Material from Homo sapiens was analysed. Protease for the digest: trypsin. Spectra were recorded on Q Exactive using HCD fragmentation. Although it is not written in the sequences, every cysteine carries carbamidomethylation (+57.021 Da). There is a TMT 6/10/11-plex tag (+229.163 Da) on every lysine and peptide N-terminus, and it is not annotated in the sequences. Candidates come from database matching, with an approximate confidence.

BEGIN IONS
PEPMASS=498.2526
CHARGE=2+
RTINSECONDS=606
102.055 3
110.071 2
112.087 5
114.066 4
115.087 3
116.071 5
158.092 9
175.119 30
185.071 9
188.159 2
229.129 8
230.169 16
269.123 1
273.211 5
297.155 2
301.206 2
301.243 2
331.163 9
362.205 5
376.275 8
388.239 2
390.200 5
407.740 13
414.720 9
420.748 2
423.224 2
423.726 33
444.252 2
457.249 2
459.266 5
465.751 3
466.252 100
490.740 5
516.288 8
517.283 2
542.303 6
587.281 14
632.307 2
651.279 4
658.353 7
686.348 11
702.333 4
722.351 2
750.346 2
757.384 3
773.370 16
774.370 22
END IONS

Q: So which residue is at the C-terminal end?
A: R = arginine.

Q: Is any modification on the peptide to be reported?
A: The answer is yes: oxidation on M2.

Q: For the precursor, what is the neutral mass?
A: 994.491 Da [(m/z − 1.00728) × 2].

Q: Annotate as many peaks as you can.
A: y1 (175.119), y5 (459.266), b1 (390.200), b4 (651.279), b5 (750.346), y1-NH3 (158.092), y2-NH3 (229.129), y6-CH4SO (542.303), b4-CH4SO (587.281), b5-CH4SO (686.348), b6-CH4SO (757.384), a1 (362.205), a5 (722.351), prec-CH4SO²⁺ (466.252), imm(R-NH3) (112.087), whole tag (230.169)

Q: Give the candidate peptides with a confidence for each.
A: {"CM[Oxidation]GGVAR": "99%"}

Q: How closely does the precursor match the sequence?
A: The mass error is +1.5 ppm, as the calculated m/z is 498.2518.